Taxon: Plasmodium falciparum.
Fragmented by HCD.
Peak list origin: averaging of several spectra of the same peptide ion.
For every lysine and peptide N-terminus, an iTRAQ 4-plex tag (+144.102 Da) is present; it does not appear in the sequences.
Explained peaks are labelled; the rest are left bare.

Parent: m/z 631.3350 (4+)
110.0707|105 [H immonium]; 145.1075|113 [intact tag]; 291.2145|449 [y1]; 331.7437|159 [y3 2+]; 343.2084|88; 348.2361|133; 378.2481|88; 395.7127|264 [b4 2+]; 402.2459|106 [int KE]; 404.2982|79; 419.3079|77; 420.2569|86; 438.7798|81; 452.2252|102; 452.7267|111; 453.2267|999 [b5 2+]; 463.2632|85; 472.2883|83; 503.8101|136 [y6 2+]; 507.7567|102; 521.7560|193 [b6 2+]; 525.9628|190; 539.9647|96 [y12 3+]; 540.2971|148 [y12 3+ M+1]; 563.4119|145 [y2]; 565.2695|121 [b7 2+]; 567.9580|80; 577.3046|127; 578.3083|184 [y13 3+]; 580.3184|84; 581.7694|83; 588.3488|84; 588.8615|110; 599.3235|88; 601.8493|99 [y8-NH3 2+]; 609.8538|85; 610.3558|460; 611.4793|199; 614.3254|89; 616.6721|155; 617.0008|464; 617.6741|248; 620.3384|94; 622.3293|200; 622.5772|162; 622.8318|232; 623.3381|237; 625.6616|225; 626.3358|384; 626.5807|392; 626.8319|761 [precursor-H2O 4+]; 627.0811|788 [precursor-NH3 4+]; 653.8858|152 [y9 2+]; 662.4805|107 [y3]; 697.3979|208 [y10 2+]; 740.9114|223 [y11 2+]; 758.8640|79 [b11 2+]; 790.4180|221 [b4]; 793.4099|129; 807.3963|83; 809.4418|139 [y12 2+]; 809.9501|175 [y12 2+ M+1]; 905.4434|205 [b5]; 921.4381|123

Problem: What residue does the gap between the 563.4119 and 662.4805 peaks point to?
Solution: The spacing comes out at 99.0686. That corresponds to valine (V), residue mass 99.0684.

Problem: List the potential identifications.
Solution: EKEDDHSSSNVTNEVKK (near certain, 99%)

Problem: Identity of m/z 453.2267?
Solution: m/z 453.2267 is identified as b5 2+, representing the first 5 residues (EKEDD), charge 2+.

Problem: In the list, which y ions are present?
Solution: y1, y2, y3, y6, y9, y10, y11, y12 and y13.

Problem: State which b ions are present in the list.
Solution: b4, b5, b6, b7 and b11.